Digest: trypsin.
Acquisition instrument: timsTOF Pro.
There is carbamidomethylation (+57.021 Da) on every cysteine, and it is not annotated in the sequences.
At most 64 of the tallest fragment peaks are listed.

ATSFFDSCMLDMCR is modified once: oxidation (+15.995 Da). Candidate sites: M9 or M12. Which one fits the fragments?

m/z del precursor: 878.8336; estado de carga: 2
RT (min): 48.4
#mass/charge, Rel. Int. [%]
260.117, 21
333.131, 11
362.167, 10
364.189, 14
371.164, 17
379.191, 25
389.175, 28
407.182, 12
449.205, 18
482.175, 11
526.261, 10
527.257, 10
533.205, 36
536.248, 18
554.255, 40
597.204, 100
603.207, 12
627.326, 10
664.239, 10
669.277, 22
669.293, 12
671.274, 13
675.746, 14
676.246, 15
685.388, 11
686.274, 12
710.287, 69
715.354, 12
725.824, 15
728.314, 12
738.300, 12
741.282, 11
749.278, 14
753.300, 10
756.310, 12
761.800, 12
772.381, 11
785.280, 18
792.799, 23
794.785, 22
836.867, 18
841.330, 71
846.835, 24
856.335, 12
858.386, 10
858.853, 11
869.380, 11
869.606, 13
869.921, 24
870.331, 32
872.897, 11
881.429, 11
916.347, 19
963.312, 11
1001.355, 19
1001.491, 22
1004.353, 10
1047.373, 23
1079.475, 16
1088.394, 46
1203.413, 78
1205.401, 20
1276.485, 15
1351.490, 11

The modified site is M12, giving ATSFFDSCMLDM(+15.99)CR. Supporting ion data: y4 at 597.204, y5 at 710.287 and b9 at 1047.373. Fit: M12, not M9.

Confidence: confident
Fragment matches:
260.117: b3
379.191: a4
389.175: b4-H2O
407.182: b4
482.175: y3
526.261: a5
533.205: y4-CH4SO
536.248: b5-H2O
554.255: b5
597.204: y4
669.293: b6
675.746: y10++
676.246: y10++ isotope
710.287: y5
728.314: a7
738.300: b7-H2O
749.278: y11++
756.310: b7
792.799: y12++
841.330: y6
846.835: parent-CH4SO++
870.331: parent-NH3++
916.347: b8
1001.355: y7
1047.373: b9
1088.394: y8
1203.413: y9